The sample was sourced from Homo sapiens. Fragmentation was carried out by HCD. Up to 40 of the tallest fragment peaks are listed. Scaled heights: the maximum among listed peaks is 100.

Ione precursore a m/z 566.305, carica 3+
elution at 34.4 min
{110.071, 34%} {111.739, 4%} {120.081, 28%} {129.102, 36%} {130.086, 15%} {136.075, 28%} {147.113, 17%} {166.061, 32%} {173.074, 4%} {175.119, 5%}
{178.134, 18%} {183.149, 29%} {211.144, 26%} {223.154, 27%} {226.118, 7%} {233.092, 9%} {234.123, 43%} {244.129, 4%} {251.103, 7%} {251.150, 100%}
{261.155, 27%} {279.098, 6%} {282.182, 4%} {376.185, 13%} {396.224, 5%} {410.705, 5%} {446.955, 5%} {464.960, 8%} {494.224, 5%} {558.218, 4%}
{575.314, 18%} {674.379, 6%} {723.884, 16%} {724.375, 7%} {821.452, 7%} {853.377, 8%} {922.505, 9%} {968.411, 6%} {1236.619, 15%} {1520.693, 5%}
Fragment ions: y1 = 147.113; y2 = 261.155; y3 = 376.185; y5 = 575.314; y6 = 674.379; y7 = 821.452; y8 = 922.505; y11 = 1236.619; y13++ = 723.884; b2 = 251.150; y1-H2O = 129.102; y1-NH3 = 130.086; y2-NH3 = 244.129; a2 = 223.154; int. PL-CO = 183.149; int. PL = 211.144; int. PLA = 282.182; int. PLAN = 396.224; imm H = 110.071; imm F = 120.081
Assignment: LHPLANETFVAKDNK 99%
Mods: none | Chemical formula: C76H121N21O23 | Calculated monoisotopic mass: 1695.8944 Da | Intensity explained: 67% | Protein's organism: Homo sapiens | Neutral mass: 1695.893 Da